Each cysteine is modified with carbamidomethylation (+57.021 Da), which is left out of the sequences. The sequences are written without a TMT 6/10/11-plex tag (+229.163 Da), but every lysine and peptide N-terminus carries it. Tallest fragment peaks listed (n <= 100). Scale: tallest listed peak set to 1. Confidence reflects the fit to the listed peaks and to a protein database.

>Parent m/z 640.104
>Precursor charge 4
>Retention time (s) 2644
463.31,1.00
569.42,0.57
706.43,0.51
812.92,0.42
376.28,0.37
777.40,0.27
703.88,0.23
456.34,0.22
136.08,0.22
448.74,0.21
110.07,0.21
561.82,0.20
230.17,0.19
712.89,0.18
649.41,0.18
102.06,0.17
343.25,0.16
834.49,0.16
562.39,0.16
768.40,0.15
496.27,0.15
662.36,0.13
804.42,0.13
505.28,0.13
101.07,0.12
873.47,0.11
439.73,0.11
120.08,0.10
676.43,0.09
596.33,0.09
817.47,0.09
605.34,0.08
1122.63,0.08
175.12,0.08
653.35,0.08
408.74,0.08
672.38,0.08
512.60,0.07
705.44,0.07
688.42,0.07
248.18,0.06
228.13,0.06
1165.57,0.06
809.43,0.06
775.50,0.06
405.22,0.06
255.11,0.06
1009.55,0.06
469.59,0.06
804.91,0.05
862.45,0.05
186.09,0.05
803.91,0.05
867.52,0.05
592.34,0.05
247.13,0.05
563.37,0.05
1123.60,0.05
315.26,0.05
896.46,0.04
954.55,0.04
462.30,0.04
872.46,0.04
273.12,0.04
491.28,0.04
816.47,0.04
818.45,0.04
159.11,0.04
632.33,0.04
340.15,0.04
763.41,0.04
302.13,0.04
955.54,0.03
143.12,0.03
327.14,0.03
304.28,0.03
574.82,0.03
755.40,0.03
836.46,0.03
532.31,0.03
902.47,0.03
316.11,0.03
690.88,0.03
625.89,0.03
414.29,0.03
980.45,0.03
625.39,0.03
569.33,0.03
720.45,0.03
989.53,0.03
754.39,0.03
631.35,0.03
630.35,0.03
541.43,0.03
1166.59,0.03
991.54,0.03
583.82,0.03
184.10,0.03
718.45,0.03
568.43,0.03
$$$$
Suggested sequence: EEALHSIISNTEAVQGSVSK
Chance of being right: 99%
Mods: only the fixed ones
Formula: C104[13C]8H187N27[15N]2O38
Calculated monoisotopic mass: 2556.3801 Da
Matched intensity: 64%
Protein: Heat shock protein 75 kDa, mitochondrial (Trap1, Q5XHZ0)
Explained peaks:
101.07,immonium Q
102.06,immonium E
110.07,immonium H
186.09,QG internal
228.13,VQ internal
230.17,tag ion
255.11,QGS-18 internal
273.12,QGS internal
302.13,TEA internal
376.28,y1
405.22,b5^2
408.74,y6-18^2
439.73,b6-18^2
448.74,b6^2
463.31,y2
496.27,b7-18^2
505.28,b7^2
561.82,b8^2
596.33,b9-18^2
605.34,b9^2
649.41,y4
653.35,b10-18^2
662.36,b10^2
672.38,b4
688.42,y5-18
703.88,b11-18^2
706.43,y5
712.89,b11^2
768.40,b12-18^2
777.40,b12^2
803.91,b13-18^2
804.42,b13-17^2
809.43,b5
812.92,b13^2
816.47,y6-18
817.47,y6-17
834.49,y6
862.45,b14^2
896.46,b6
991.54,b7-18
1009.55,b7
1122.63,b8

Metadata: The biological material was derived from Rattus norvegicus. Recorded for this sample: material: adenohypophysis; multiplexed conditions: negative control and GnRH (gonadorelin) treated. The proteins underwent trypsin digestion. Instrument = Q Exactive HF; fragmentation = HCD.